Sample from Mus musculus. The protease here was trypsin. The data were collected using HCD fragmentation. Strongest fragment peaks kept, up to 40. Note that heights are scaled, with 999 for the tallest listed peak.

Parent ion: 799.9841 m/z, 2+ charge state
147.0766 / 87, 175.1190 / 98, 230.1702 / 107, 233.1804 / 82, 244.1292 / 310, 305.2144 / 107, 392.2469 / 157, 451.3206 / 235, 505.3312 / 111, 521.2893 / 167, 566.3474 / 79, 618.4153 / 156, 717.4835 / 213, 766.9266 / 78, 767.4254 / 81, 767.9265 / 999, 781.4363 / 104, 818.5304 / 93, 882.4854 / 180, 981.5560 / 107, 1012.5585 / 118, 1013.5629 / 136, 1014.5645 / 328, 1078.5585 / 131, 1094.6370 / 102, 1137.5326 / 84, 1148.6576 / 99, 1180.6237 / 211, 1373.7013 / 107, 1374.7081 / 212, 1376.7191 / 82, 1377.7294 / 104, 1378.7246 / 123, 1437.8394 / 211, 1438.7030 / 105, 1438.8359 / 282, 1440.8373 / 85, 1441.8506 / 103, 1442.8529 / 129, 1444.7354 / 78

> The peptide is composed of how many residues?
It contains 9 residues.

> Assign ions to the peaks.
305.2144: cleaved tag
392.2469: b1
451.3206: y1
505.3312: b2
566.3474: y2
618.4153: b3
717.4835: b4
781.4363: y4
818.5304: b5
882.4854: y5
981.5560: y6
1094.6370: y7
1148.6576: b8

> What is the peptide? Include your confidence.
(tmtpro)-SILVTSQDK(tmtpro)
Assignment confidence: near certain, 99%

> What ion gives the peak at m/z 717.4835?
m/z 717.4835 is assigned as b4, that is, the first 4 residues (SILV), charge 1+.

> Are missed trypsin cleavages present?
No.

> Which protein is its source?
Ral guanine nucleotide dissociation stimulator (Ralgds, Q03385), residues 754 to 762; the same sequence is also encoded elsewhere (other genes: 1).